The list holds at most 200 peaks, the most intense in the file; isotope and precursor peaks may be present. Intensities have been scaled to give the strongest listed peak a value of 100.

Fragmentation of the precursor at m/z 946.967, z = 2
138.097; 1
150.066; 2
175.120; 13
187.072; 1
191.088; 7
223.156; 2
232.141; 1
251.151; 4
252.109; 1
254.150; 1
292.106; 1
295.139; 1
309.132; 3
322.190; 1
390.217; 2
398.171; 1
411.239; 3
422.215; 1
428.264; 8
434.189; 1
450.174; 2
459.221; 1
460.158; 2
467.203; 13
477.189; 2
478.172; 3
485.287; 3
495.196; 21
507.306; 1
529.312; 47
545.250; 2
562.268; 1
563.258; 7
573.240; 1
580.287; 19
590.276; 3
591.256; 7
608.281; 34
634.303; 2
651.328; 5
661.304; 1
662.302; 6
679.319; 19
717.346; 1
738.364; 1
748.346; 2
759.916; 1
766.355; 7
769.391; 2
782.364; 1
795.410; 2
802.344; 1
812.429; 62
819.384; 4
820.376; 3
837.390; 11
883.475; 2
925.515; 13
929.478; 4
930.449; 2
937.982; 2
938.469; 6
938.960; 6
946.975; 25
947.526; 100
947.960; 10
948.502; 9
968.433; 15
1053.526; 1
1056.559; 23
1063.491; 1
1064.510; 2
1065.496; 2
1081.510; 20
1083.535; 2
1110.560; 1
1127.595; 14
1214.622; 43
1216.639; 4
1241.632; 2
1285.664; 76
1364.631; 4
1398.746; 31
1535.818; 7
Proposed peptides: {"GEGNHLASAMIPADTPGVR": "firm"}
Formula: C79H129N25O27S; Theoretical neutral mass: 1891.9210 Da; Share of listed intensity explained: 74%; Species: Streptomyces rimosus; Residues the ladder does not order: G1-E2, G3-N4, P12-D14, P16-V18
Annotated peaks:
m/z 175.120: y1
m/z 428.264: y4
m/z 529.312: y5
m/z 812.429: y8
m/z 925.515: y9
m/z 1056.559: y10
m/z 1127.595: y11
m/z 1214.622: y12
m/z 1285.664: y13
m/z 1398.746: y14
m/z 1535.818: y15
m/z 187.072: b2
m/z 495.196: b5
m/z 608.281: b6
m/z 679.319: b7
m/z 766.355: b8
m/z 837.390: b9
m/z 968.433: b10
m/z 1081.510: b11
m/z 1364.631: b14
m/z 411.239: y4-NH3
m/z 795.410: y8-NH3
m/z 1110.560: y11-NH3
m/z 477.189: b5-H2O
m/z 478.172: b5-NH3
m/z 590.276: b6-H2O
m/z 591.256: b6-NH3
m/z 661.304: b7-H2O
m/z 748.346: b8-H2O
m/z 819.384: b9-H2O
m/z 467.203: a5
m/z 580.287: a6
m/z 651.328: a7
m/z 1053.526: a11
m/z 946.975: precursor++
m/z 223.156: internal HL-CO
m/z 251.151: internal HL
m/z 252.109: internal NH
m/z 254.150: internal PGV
m/z 309.132: internal GNH
m/z 322.190: internal HLA
m/z 422.215: internal GNHL

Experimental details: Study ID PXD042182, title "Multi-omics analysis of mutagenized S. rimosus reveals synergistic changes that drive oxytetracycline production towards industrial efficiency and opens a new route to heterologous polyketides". Sample source (organism): Streptomyces rimosus subsp. rimosus. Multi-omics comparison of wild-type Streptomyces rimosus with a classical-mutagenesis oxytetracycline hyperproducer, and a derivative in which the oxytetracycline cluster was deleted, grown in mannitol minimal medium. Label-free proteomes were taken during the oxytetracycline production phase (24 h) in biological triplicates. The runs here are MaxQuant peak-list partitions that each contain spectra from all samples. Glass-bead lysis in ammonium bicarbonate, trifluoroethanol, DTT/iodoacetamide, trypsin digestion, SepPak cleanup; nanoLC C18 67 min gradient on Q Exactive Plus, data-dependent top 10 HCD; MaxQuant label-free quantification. The sample: material: cells. Enzyme: trypsin. Processing: isotope clusters collapsed and converted to charge 1; other peaks left as measured.